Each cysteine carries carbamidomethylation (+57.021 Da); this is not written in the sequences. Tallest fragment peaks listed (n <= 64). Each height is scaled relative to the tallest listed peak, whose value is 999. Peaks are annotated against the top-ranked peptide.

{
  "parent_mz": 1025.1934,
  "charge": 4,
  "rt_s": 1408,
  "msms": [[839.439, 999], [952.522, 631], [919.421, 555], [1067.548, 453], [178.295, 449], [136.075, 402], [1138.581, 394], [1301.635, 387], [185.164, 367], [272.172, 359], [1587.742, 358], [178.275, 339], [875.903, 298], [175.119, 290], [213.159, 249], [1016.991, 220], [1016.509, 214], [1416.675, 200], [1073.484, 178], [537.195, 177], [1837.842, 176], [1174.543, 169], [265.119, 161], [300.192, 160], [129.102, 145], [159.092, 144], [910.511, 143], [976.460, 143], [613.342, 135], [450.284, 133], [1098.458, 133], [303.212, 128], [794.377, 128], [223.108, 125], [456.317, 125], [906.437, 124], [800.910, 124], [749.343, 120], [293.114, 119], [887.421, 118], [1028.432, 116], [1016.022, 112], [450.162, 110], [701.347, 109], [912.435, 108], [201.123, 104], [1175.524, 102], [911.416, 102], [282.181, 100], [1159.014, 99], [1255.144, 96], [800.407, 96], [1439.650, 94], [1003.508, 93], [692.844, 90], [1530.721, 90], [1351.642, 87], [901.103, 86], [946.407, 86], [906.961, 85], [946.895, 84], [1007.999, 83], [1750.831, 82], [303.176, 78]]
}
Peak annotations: 175.12 = y1 +R | 303.18 = y2 +Q | 701.35 = y5 +FNH | 887.42 = y6 +W | 1073.48 = y8 +GE | 1174.54 = y9 +T | 293.11 = b2 +YE | 946.41 = b16(2+) | 1159.01 = b19(2+) +YYV | 265.12 = a2 | 136.08 = immonium Y | 159.09 = immonium W
Peptide call: YEGEWADDQRHGQGVYYYVNNDTYTGEWFNHQR
Probability: 0.90
Lower-ranked matches: none found
Modified residues: none | Chemical formula: C183H241N51O59 | Error: +0.5 ppm | Explained intensity: 16% | Bonds covered: 9 of 32
Probable second peptide in the scan: VISYGNDYADLPEYFKR/2 at m/z 1025.50, with 213.16 = b2 | 300.19 = b3 | 303.21 = y2 | 450.28 = y3 | 613.34 = y4 | 749.34 = b7 | 839.44 = y6 | 952.52 = y7 | 1067.55 = y8 | 1138.58 = y9 | 1416.68 = y11 | 1530.72 = y12 | 1587.74 = y13 | 1837.84 = y15

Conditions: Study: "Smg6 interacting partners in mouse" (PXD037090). The sample was prepared from Mus musculus. The sample: material: chromatoid body from testis; genotype: Smg6 germ-cell conditional knockout (Ngn3-Cre); extract: DDX4 immunoprecipitation (chromatoid body isolation). The protease used was trypsin. Recorded with HCD fragmentation (instrument: LTQ Orbitrap Elite).